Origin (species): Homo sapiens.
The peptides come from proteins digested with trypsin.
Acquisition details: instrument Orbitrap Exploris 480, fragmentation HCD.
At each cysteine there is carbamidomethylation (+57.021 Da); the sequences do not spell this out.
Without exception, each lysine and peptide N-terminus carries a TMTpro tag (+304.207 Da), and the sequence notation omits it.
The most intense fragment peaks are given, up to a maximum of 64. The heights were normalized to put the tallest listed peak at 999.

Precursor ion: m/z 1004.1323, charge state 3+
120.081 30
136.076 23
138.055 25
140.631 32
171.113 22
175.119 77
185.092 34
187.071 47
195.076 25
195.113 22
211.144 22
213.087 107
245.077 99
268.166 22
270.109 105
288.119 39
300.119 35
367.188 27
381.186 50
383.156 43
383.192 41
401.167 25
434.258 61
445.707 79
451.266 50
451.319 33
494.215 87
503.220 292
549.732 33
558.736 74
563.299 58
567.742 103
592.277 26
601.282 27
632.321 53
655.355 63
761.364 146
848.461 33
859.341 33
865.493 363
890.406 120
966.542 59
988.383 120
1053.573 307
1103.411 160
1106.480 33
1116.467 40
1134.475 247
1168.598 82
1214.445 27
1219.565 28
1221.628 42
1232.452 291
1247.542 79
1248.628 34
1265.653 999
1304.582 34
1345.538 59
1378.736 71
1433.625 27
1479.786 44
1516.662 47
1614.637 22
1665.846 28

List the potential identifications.
EES(+79.97)EEDELGETLPDSTPLGFYLR (confidence 99%)

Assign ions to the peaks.
175.12 → y1 +R
451.27 → y3 +YL
655.36 → y5 +GF
865.49 → y7 +PL
966.54 → y8 +T
1053.57 → y9 +S
1168.60 → y10 +D
1265.65 → y11 +P
1378.74 → y12 +L
1479.79 → y13 +T
1665.85 → y15 +GE
434.26 → b1 +E
563.30 → b2 +E
859.34 → b4 +S(+79.97)E
988.38 → b5 +E
1103.41 → b6 +D
1232.45 → b7 +E
1345.54 → b8 +L
848.46 → y7-NH3
1248.63 → y11-NH3
632.32 → b3-H3PO4
761.36 → b4-H3PO4
890.41 → b5-H3PO4
1134.48 → b7-H3PO4
1214.45 → b7-H2O
1304.58 → b9-H3PO4
1433.63 → b10-H3PO4
1614.64 → b11-H2O
171.11 → internal-LG
185.09 → internal-PD-CO
187.07 → internal-GE
211.14 → internal-LP
213.09 → internal-PD
245.08 → internal-ED
268.17 → internal-PLG
270.11 → internal-GET-H2O
288.12 → internal-GET
300.12 → internal-PDS
401.17 → internal-PDST
120.08 → Imm-F
136.08 → Imm-Y

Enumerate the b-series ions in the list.
b1, b2, b4, b5, b6, b7 and b8.